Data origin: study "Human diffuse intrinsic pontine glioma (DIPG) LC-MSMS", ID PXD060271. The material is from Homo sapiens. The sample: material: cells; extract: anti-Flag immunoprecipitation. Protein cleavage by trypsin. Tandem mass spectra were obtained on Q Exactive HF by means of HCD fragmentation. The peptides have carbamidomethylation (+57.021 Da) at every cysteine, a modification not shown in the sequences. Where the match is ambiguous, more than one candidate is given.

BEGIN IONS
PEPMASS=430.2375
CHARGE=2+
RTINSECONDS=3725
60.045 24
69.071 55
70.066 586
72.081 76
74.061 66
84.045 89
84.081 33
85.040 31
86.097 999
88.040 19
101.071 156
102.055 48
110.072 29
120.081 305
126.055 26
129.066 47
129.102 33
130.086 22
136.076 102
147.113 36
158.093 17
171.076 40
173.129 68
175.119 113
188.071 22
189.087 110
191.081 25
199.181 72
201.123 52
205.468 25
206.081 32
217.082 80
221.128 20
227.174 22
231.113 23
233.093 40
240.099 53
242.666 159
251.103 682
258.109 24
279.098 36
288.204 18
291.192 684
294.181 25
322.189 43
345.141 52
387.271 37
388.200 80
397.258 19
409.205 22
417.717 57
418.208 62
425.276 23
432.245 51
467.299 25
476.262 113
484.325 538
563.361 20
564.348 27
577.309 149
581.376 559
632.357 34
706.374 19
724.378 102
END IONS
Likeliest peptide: DYPPVLR
ID confidence: 0.98
Could also be: none
Mods: none | Formula: C40H62N10O11 | Calculated monoisotopic mass: 858.4600 Da | Error: +0.6 ppm | Bond coverage: 5 of 6 | Order taken from the database: D1-Y2
Assignments:
mz,ion
86.10,Imm-L/I
291.19,y(5)++
251.10,a(2)
70.07,Imm-P
581.38,y(5)
484.33,y(4)
242.67,y(4)++
175.12,y(1)
136.08,Imm-Y
72.08,Imm-V
387.27,y(3)
279.10,b(2)
564.35,y(5)-NH3
294.18,internal-PPV
467.30,y(4)-NH3
88.04,a(1)
288.20,y(2)
158.09,y(1)-NH3